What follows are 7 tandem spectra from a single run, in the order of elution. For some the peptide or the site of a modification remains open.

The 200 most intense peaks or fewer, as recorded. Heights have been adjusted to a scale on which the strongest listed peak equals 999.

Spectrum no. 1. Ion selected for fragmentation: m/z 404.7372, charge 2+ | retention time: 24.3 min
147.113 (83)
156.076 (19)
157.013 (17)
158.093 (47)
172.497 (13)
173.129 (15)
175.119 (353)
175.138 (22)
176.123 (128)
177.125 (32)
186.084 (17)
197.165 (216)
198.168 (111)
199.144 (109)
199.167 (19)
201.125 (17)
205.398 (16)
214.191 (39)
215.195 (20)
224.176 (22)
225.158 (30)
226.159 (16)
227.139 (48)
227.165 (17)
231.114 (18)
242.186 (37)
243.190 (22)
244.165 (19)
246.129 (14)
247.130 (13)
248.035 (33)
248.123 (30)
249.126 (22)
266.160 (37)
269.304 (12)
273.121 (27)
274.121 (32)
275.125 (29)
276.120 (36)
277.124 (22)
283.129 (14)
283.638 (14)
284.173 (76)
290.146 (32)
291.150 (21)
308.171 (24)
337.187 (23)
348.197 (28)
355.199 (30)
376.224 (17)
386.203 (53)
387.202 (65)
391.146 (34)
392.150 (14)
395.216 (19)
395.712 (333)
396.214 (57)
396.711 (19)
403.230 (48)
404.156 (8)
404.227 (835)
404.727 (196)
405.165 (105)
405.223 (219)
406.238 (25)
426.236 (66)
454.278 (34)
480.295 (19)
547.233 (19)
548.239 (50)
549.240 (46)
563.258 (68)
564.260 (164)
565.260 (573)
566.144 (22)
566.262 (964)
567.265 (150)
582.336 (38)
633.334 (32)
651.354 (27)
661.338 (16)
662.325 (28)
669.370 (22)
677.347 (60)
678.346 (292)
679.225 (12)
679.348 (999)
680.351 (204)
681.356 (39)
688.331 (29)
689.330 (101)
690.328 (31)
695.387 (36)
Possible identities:
1) [Delta:H(2)C(2)]-LSQAVHK [0.35]
Annotated peaks: 147.11 = y1 | 199.14 = a2 | 227.14 = b2 | 266.16 = y2-H2O | 284.17 = y2 | 337.19 = b3-H2O | 355.20 = b3 | 426.24 = b4 | 454.28 = y4 | 582.34 = y5 | 651.35 = y6-H2O | 669.37 = y6

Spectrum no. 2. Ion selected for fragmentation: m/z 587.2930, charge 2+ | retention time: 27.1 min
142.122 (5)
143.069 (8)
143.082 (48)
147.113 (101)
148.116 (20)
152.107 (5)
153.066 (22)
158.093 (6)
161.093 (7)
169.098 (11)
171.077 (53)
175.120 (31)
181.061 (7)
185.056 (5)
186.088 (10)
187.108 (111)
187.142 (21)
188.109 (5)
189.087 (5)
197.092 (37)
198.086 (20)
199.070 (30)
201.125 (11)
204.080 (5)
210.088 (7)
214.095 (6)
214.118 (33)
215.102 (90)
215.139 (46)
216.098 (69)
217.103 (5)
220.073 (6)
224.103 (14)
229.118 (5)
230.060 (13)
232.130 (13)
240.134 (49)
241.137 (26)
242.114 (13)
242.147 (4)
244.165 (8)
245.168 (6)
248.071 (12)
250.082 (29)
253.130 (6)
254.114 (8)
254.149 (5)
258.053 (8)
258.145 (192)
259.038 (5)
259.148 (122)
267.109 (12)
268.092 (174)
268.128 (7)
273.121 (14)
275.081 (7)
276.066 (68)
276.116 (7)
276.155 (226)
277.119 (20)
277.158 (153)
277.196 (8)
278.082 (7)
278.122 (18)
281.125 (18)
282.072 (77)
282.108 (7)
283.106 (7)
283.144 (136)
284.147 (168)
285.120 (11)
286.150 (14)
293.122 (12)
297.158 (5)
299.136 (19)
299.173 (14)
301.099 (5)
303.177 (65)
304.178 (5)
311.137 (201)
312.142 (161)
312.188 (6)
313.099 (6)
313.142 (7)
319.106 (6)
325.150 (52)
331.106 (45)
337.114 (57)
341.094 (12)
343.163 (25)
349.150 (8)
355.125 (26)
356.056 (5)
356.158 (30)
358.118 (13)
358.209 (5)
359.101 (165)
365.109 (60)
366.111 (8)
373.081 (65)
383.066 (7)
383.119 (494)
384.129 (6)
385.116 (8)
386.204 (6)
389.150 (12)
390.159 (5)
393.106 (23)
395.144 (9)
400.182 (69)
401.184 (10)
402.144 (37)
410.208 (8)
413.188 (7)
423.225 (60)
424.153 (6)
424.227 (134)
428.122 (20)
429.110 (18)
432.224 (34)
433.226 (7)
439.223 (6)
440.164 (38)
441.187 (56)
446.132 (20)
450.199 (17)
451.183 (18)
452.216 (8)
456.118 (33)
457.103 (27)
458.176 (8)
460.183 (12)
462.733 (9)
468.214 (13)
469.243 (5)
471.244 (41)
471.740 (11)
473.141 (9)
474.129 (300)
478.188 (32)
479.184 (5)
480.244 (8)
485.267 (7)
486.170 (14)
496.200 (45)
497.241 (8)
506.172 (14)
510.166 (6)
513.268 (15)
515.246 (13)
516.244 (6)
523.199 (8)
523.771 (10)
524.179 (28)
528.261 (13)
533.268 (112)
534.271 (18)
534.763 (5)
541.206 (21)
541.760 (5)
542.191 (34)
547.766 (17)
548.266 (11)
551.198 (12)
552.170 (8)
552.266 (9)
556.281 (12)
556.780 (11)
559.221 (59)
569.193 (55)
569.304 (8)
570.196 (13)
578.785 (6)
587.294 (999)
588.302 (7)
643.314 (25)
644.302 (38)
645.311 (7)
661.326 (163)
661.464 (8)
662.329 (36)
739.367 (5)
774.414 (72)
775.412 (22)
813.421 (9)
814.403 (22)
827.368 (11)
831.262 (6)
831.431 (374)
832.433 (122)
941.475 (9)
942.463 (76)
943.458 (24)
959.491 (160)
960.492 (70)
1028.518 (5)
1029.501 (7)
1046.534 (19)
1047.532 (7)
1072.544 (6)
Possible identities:
1) [Delta:H(2)C(2)]-TSQGLQTEQR [0.85]
Annotated peaks: 158.09 = y1-NH3 | 175.12 = y1 | 187.11 = a2 | 188.11 = a2+i | 197.09 = b2-H2O | 215.10 = b2 | 273.12 = int(SQG) | 286.15 = y2-NH3 | 299.17 = int(QGL) | 303.18 = y2 | 304.18 = y2+i | 325.15 = b3-H2O | 343.16 = b3 | 386.20 = int(SQGL) | 400.18 = b4 | 401.18 = b4+i | 432.22 = y3 | 433.23 = y3+i | 471.24 = y8-H2O²⁺ | 480.24 = y8²⁺ | 513.27 = b5 | 515.25 = y9-NH3²⁺ | 523.77 = y9²⁺ | 533.27 = y4 | 534.27 = y4+i | 578.79 = parent-NH3²⁺ | 587.29 = parent²⁺ | 643.31 = y5-H2O | 644.30 = y5-NH3 | 645.31 = y5-NH3+i | 661.33 = y5 | 662.33 = y5+i | 774.41 = y6 | 775.41 = y6+i | 813.42 = y7-H2O | 814.40 = y7-NH3 | 831.43 = y7 | 832.43 = y7+i | 941.48 = y8-H2O | 942.46 = y8-NH3 | 959.49 = y8 | 960.49 = y8+i | 1028.52 = y9-H2O | 1029.50 = y9-NH3 | 1046.53 = y9 | 1047.53 = y9+i

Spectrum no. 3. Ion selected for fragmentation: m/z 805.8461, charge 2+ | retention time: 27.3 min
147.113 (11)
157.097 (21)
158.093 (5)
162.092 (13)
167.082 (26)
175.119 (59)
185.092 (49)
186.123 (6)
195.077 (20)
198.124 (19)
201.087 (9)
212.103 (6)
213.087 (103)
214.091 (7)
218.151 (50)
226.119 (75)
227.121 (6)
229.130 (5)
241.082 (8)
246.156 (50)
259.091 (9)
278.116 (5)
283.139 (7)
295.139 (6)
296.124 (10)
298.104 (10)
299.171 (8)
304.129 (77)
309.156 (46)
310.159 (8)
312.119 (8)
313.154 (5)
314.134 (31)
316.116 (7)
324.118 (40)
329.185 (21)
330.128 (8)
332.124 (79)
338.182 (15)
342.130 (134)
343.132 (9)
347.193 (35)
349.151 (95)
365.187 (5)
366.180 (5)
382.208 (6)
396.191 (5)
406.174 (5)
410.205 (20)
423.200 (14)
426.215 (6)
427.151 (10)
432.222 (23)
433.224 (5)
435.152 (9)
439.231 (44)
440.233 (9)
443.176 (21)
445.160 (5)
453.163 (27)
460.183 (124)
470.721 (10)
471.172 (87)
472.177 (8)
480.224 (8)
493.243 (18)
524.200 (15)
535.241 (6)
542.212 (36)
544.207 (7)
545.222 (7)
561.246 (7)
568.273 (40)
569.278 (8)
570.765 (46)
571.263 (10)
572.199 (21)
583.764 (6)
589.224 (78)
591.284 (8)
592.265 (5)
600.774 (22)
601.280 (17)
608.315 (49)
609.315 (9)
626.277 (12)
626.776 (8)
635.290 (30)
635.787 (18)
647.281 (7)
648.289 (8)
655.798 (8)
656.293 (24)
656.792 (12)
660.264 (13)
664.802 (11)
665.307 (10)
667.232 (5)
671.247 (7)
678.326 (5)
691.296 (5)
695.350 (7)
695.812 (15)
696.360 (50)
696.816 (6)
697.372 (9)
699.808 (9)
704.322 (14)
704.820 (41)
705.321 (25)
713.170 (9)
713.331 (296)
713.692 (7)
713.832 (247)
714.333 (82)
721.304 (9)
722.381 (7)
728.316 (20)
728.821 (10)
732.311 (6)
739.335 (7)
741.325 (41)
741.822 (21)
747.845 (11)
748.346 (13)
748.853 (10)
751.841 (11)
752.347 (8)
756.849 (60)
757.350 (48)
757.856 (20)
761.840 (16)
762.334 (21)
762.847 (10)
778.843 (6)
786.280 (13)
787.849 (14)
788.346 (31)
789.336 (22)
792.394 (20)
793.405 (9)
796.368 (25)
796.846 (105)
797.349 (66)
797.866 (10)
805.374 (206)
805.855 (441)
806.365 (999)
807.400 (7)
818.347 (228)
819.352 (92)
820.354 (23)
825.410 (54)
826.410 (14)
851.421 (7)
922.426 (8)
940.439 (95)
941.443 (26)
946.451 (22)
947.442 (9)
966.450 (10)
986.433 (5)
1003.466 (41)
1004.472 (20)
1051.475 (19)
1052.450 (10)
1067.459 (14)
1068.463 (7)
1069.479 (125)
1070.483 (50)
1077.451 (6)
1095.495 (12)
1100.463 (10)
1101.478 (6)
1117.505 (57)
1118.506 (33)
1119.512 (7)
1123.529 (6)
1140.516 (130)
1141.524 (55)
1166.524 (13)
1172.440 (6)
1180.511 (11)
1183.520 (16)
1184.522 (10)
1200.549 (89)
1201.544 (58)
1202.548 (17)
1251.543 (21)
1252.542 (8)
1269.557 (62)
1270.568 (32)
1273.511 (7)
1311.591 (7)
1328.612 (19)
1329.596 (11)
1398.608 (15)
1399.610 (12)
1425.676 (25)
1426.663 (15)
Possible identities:
1) [Delta:H(2)C(2)]-EGEEAEDEKETYR [0.80]
Annotated peaks: 158.09 = y1-NH3 | 175.12 = y1 | 185.09 = a2 | 195.08 = b2-H2O | 213.09 = b2 | 214.09 = b2+i | 298.10 = int(GEE-H2O) | 312.12 = int(EEA-H2O) | 314.13 = a3 | 316.12 = int(GEE) | 324.12 = b3-H2O | 330.13 = int(EEA) | 338.18 = y2 | 342.13 = b3 | 343.13 = b3+i | 439.23 = y3 | 440.23 = y3+i | 443.18 = a4 | 445.16 = int(EAED) | 453.16 = b4-H2O | 470.72 = y7²⁺ | 471.17 = b4 | 472.18 = b4+i | 524.20 = b5-H2O | 535.24 = y8²⁺ | 542.21 = b5 | 568.27 = y4 | 569.28 = y4+i | 570.77 = y9²⁺ | 571.26 = y9²⁺+i | 626.28 = y10-H2O²⁺ | 626.78 = y10-H2O²⁺+i | 635.29 = y10²⁺ | 635.79 = y10²⁺+i | 671.25 = b6 | 691.30 = y11-NH3²⁺ | 699.81 = y11²⁺ | 728.32 = y12²⁺ | 728.82 = y12²⁺+i | 786.28 = b7 | 796.85 = parent-H2O²⁺ | 797.35 = parent-H2O²⁺+i | 825.41 = y6 | 826.41 = y6+i | 922.43 = y7-H2O | 940.44 = y7 | 941.44 = y7+i | 1051.48 = y8-H2O | 1052.45 = y8-NH3 | 1069.48 = y8 | 1070.48 = y8+i | 1140.52 = y9 | 1141.52 = y9+i | 1251.54 = y10-H2O | 1252.54 = y10-H2O+i | 1269.56 = y10 | 1270.57 = y10+i | 1273.51 = b11 | 1398.61 = y11 | 1399.61 = y11+i

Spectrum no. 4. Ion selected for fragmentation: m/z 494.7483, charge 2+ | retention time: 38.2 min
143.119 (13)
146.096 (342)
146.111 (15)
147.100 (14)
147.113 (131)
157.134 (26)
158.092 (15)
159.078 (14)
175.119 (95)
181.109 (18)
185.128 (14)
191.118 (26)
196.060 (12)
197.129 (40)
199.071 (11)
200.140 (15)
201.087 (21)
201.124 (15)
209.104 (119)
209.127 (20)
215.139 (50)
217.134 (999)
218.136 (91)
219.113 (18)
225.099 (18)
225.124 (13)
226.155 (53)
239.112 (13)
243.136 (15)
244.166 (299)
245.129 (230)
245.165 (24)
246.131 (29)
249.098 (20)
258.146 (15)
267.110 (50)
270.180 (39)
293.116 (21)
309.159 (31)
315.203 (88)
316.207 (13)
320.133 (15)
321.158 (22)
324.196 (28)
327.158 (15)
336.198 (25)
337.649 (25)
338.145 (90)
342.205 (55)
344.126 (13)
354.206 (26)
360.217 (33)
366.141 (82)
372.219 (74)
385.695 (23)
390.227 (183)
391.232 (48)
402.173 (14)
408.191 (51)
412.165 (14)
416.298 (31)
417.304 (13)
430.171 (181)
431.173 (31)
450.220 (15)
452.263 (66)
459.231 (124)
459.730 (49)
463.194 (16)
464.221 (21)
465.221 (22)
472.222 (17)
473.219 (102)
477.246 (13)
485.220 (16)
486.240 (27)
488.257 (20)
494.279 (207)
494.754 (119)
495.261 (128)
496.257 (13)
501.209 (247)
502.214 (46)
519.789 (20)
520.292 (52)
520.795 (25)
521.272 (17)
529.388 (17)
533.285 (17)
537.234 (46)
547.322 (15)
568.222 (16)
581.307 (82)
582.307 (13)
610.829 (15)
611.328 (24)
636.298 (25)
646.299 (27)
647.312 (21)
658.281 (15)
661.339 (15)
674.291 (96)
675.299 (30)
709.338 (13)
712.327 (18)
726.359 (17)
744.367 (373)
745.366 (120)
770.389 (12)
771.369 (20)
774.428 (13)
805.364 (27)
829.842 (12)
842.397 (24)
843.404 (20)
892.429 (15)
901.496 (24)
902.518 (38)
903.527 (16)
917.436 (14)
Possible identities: unassigned

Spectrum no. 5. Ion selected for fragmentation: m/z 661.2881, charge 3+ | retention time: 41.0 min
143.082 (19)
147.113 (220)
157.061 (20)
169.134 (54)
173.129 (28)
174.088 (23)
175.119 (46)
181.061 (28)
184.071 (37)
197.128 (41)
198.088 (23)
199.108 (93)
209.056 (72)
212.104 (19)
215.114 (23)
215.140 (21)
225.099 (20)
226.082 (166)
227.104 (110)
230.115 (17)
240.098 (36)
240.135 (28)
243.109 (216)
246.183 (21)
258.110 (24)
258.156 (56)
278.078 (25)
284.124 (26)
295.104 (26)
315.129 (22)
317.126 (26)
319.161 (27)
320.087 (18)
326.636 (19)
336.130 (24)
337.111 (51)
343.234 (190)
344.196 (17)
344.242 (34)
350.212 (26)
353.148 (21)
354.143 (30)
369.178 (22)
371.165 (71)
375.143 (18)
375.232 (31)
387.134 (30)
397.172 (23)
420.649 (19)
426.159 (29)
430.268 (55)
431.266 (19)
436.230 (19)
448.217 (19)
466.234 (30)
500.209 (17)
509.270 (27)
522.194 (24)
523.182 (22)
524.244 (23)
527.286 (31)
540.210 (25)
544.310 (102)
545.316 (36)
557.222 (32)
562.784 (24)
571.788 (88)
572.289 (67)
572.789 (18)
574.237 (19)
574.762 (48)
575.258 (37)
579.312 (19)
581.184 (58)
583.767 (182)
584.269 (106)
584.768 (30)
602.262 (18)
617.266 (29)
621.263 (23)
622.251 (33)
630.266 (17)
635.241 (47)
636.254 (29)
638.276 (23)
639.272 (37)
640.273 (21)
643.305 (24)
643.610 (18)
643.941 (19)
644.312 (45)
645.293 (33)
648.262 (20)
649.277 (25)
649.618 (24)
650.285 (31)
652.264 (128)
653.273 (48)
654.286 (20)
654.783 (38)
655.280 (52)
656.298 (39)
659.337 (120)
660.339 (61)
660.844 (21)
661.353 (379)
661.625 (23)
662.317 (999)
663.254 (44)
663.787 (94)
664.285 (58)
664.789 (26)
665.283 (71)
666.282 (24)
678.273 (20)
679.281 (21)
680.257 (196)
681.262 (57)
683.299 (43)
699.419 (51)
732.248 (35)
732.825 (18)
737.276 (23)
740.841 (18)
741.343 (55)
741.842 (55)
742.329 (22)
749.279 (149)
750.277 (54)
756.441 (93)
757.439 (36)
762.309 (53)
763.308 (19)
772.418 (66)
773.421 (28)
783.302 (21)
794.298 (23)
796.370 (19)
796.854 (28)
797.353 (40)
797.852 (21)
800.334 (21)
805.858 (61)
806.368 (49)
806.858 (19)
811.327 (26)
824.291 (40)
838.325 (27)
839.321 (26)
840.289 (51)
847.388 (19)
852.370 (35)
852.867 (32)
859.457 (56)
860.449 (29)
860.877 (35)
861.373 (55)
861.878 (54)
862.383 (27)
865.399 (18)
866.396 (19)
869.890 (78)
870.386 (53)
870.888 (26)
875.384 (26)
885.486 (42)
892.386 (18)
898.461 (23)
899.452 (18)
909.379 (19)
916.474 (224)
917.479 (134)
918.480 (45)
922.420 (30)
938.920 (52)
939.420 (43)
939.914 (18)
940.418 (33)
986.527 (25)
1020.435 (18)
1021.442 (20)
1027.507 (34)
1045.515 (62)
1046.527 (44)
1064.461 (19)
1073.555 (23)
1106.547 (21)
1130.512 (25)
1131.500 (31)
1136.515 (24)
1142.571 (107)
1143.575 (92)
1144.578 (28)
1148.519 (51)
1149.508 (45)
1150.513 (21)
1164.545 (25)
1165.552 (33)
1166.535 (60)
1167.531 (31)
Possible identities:
1) NQQEGVC[Carbamidomethyl]PEGSIDNSPVK with an aluminium ion in place of three protons (+23.958 Da) (unlocalised) [0.90]
Annotated peaks: 147.11 = y1 | 169.13 = int(PV-CO) | 197.13 = int(PV) | 199.11 = int(PE-CO) | 215.11 = a2 | 225.10 = b2-H2O | 226.08 = b2-NH3 | 227.10 = int(PE) | 243.11 = b2 | 246.18 = y2 | 284.12 = int(PEG) | 317.13 = int(GVC[Carbamidomethyl]) | 343.23 = y3 | 354.14 = b3-NH3 | 371.17 = b3 | 387.13 = int(C[Carbamidomethyl]PE) | 430.27 = y4 | 527.29 = y5-NH3 | 544.31 = y5 | 545.32 = y5+i | 562.78 = y11-H2O²⁺ | 571.79 = y11²⁺ | 572.29 = y11²⁺+i | 572.79 = y11²⁺+2i | 581.18 = b5 | 652.26 = a6 | 653.27 = a6+i | 655.28 = parent-H2O³⁺ | 659.34 = y6 | 660.34 = y6+i | 680.26 = b6 | 681.26 = b6+i | 772.42 = y7 | 773.42 = y7+i | 797.35 = y15-H2O²⁺ | 797.85 = y15-H2O²⁺+i | 840.29 = b7 | 859.46 = y8 | 861.37 = y16-H2O²⁺ | 861.88 = y16-H2O²⁺+i | 862.38 = y16-H2O²⁺+2i | 898.46 = y9-H2O | 899.45 = y9-NH3 | 916.47 = y9 | 917.48 = y9+i | 918.48 = y9+2i | 1027.51 = y10-H2O | 1045.52 = y10 | 1046.53 = y10+i | 1142.57 = y11 | 1143.58 = y11+i | 1144.58 = y11+2i

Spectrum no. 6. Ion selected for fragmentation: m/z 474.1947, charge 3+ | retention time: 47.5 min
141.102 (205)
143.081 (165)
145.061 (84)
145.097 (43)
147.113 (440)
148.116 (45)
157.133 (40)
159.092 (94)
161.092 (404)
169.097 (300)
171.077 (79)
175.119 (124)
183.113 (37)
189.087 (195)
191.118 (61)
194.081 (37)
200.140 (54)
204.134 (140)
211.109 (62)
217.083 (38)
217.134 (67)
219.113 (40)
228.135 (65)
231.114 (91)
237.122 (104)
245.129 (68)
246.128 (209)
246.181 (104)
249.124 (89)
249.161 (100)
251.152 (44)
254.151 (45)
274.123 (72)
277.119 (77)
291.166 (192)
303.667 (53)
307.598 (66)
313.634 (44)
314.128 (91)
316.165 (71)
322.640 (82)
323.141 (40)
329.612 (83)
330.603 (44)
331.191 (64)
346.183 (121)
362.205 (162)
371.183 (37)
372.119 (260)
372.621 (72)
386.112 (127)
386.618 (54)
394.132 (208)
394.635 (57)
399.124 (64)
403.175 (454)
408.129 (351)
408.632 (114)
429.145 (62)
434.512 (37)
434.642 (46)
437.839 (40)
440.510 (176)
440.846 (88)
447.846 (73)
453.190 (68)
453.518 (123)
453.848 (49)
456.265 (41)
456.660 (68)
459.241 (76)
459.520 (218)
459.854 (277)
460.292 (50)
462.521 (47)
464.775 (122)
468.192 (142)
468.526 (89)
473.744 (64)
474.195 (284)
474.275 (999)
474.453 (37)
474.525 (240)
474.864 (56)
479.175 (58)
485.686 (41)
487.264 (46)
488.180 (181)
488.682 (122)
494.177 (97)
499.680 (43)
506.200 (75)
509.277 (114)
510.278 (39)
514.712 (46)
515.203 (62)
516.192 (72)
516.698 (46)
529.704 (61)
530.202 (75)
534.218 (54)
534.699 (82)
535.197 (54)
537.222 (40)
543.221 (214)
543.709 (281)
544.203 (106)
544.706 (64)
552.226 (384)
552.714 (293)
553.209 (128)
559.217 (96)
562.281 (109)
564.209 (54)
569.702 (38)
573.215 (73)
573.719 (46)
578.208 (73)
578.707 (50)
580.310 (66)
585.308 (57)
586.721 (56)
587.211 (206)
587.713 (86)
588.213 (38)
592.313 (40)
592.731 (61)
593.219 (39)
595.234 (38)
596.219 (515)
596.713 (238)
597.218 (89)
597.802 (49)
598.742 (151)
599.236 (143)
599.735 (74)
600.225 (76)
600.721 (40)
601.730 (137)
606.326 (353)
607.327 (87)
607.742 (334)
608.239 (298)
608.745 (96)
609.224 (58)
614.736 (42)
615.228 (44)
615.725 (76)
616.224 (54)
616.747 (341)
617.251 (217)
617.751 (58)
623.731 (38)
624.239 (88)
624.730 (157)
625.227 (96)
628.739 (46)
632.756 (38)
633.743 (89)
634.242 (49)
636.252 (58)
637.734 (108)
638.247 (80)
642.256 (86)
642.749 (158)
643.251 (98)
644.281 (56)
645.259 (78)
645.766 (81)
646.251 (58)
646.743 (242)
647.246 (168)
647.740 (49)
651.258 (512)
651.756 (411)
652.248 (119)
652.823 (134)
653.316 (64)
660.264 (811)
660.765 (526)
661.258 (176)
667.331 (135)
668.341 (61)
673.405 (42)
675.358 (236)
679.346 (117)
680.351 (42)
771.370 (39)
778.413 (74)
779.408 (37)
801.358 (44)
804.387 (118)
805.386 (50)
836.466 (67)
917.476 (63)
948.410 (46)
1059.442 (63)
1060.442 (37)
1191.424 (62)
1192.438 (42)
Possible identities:
1) TSEGSWEPFASGK, carrying a calcium ion in place of two protons (+37.947 Da) at an undetermined site [0.90]
Annotated peaks: 147.11 = y1 | 148.12 = y1+i | 159.09 = W immonium | 161.09 = a2 | 171.08 = b2-H2O | 189.09 = b2 | 204.13 = y2 | 291.17 = y3 | 303.67 = y6²⁺ | 316.17 = int(PFA) | 362.21 = y4 | 440.51 = y12³⁺ | 440.85 = y12³⁺+i | 468.19 = parent-H2O³⁺ | 468.53 = parent-H2O³⁺+i | 474.20 = parent³⁺ | 474.53 = parent³⁺+i | 474.86 = parent³⁺+2i | 509.28 = y5 | 510.28 = y5+i | 514.71 = y9-H2O²⁺ | 515.20 = y9-NH3²⁺ | 543.22 = y10-H2O²⁺ | 543.71 = y10-NH3²⁺ | 552.23 = y10²⁺ | 606.33 = y6 | 607.33 = y6+i | 607.74 = y11-H2O²⁺ | 608.24 = y11-H2O²⁺+i | 608.75 = y11-H2O²⁺+2i | 616.75 = y11²⁺ | 617.25 = y11²⁺+i | 617.75 = y11²⁺+2i | 651.26 = y12-H2O²⁺ | 651.76 = y12-H2O²⁺+i | 660.26 = y12²⁺ | 660.77 = y12²⁺+i

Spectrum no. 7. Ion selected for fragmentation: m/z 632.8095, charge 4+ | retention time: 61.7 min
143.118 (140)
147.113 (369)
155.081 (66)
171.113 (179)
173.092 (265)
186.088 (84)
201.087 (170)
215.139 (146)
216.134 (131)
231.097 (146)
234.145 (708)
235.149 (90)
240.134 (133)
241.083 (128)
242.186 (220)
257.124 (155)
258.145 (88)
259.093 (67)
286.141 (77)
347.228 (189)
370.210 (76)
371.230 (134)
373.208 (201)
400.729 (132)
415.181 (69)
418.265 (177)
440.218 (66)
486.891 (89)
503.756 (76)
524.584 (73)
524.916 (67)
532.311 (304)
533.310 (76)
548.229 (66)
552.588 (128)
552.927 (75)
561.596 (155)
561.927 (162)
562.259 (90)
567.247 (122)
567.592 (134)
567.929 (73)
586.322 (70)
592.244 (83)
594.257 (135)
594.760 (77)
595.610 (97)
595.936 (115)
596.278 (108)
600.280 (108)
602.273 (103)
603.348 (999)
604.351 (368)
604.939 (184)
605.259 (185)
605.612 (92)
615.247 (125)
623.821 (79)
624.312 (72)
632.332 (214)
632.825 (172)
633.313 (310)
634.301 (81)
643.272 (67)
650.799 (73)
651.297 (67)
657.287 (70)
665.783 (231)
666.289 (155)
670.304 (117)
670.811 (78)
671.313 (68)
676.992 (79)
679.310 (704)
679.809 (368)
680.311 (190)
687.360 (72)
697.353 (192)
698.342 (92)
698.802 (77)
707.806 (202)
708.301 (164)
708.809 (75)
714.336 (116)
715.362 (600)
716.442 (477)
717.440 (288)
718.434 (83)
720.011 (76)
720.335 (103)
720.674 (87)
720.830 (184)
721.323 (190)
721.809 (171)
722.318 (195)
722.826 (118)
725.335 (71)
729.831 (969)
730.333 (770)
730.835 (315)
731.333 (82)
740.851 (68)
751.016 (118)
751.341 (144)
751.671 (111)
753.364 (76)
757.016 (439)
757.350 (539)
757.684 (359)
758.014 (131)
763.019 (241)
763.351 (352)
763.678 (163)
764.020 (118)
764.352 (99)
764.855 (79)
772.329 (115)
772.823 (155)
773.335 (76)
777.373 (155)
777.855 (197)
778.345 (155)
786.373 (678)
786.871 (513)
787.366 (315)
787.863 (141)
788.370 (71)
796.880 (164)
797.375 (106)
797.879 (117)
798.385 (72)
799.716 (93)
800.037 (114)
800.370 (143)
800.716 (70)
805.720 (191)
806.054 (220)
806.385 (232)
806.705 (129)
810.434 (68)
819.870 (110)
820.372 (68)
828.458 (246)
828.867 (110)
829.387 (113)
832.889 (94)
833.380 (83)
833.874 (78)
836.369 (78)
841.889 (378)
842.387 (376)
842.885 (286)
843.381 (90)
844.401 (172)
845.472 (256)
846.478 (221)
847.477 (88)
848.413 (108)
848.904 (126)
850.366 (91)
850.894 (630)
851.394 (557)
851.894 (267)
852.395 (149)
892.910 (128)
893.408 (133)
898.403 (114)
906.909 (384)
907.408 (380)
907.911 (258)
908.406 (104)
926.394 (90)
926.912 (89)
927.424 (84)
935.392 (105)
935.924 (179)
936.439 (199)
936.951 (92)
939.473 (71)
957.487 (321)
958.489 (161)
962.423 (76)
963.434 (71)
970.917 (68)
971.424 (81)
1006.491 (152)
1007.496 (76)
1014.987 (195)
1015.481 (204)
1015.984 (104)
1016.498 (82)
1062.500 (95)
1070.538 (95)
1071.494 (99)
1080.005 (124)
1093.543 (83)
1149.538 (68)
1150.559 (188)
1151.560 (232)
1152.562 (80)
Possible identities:
1) IKEEGTGIELTGIGSC[Carbamidomethyl]EIANALSK with a calcium ion in place of two protons (+37.947 Da) (unlocalised) [0.90]
Annotated peaks: 143.12 = int(GI-CO) | 147.11 = y1 | 171.11 = int(GI) | 186.09 = int(AN) | 215.14 = int(LT) | 216.13 = y2-H2O | 231.10 = int(EE-CO) | 234.15 = y2 | 235.15 = y2+i | 241.08 = int(EE-H2O) | 242.19 = b2 | 257.12 = int(ANA) | 258.15 = y5-NH3²⁺ | 259.09 = int(EE) | 347.23 = y3 | 370.21 = int(IANA) | 371.23 = b3 | 418.27 = y4 | 532.31 = y5 | 533.31 = y5+i | 586.32 = b11²⁺ | 594.26 = y11²⁺ | 594.76 = y11²⁺+i | 603.35 = y6 | 604.35 = y6+i | 650.80 = y12²⁺ | 651.30 = y12²⁺+i | 670.30 = y13-H2O²⁺ | 670.81 = y13-H2O²⁺+i | 671.31 = y13-H2O²⁺+2i | 679.31 = y13²⁺ | 679.81 = y13²⁺+i | 680.31 = y13²⁺+2i | 697.35 = b7-H2O | 698.34 = b7-NH3 | 715.36 = b7 | 716.44 = y7 | 717.44 = y7+i | 720.83 = y14-H2O²⁺ | 721.32 = y14-NH3²⁺ | 729.83 = y14²⁺ | 730.33 = y14²⁺+i | 730.84 = y14²⁺+2i | 731.33 = y14²⁺+3i | 777.37 = y15-H2O²⁺ | 777.86 = y15-NH3²⁺ | 786.37 = y15²⁺ | 786.87 = y15²⁺+i | 787.37 = y15²⁺+2i | 787.86 = y15²⁺+3i | 805.72 = y23³⁺ | 806.05 = y23³⁺+i | 806.39 = y23³⁺+2i | 810.43 = b8-H2O | 828.46 = b8 | 841.89 = y16-H2O²⁺ | 842.39 = y16-H2O²⁺+i | 842.89 = y16-H2O²⁺+2i | 843.38 = y16-H2O²⁺+3i | 850.89 = y16²⁺ | 851.39 = y16²⁺+i | 851.89 = y16²⁺+2i | 852.40 = y16²⁺+3i | 898.40 = b17-NH3²⁺ | 906.91 = b17²⁺ | 907.41 = b17²⁺+i | 907.91 = b17²⁺+2i | 908.41 = b17²⁺+3i | 939.47 = b9-H2O | 957.49 = b9 | 958.49 = b9+i | 1014.99 = y20²⁺ | 1015.48 = y20²⁺+i | 1015.98 = y20²⁺+2i

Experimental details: Species of origin: Mus musculus. Sample details: genotype: wild type; material: platelet releasate; treatment: thrombin 0.5 U/ml; time: 5 min; sex: male. The proteins underwent trypsin digestion. Mass spectrometer: Q Exactive HF. Fragmentation method: HCD.